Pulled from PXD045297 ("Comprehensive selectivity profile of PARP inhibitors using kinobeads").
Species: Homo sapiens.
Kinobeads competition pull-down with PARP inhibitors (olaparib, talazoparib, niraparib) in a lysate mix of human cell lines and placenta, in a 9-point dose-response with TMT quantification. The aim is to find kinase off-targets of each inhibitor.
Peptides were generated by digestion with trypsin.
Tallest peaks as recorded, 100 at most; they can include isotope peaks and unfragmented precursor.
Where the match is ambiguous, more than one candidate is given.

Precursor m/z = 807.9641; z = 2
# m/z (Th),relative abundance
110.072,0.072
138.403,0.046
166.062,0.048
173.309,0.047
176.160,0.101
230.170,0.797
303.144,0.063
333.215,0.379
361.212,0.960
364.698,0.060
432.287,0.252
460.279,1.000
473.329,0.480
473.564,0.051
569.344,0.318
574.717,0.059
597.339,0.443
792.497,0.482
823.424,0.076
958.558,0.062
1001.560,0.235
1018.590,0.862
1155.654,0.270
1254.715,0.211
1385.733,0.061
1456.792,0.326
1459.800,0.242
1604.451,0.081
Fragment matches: 473.329: y2 +PK[TMT6plex], 792.497: y4 +YR, 1018.590: y6 +PE, 1155.654: y7 +H, 1254.715: y8 +V, 361.212: b1 +[TMT6plex]-M, 460.279: b2 +V, 597.339: b3 +H, 1001.560: y6-NH3, 333.215: a1, 432.287: a2, 569.344: a3, 110.072: H immonium, 230.170: whole tag
Possible sequences: {"[TMT6plex]-MVHPEYRPK[TMT6plex]": "near certain, 99%"}
Monoisotopic mass: 1613.9118 Da; Mass error: +1.2 ppm; Bonds covered: 5 of 8; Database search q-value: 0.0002; Protein's organism: Homo sapiens